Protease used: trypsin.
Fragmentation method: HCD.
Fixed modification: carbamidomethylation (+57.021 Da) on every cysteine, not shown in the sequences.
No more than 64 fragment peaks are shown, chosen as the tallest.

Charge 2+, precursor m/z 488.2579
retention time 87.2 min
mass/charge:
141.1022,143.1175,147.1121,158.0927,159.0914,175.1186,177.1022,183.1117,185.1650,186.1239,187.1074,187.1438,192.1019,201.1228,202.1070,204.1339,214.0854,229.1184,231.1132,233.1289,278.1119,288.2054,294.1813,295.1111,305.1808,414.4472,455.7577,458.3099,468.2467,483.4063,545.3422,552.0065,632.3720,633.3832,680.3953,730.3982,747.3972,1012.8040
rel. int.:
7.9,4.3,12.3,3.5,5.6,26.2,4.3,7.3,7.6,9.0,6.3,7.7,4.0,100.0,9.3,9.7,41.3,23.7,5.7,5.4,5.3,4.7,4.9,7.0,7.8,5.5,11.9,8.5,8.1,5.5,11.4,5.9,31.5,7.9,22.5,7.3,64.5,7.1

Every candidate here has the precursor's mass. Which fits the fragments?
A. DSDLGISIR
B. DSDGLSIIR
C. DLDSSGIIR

Final answer: C, DLDSSGIIR. Counting the matched b and y ions gives 3 for A, 2 for B and 7 for C.

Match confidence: firm
Fragment matches: [(201.1228, "a2+"), (747.3972, "y7+"), (632.3720, "y6+"), (175.1186, "y1+"), (229.1184, "b2+"), (545.3422, "y5+"), (458.3099, "y4+"), (288.2054, "y2+"), (158.0927, "y1-NH3+")]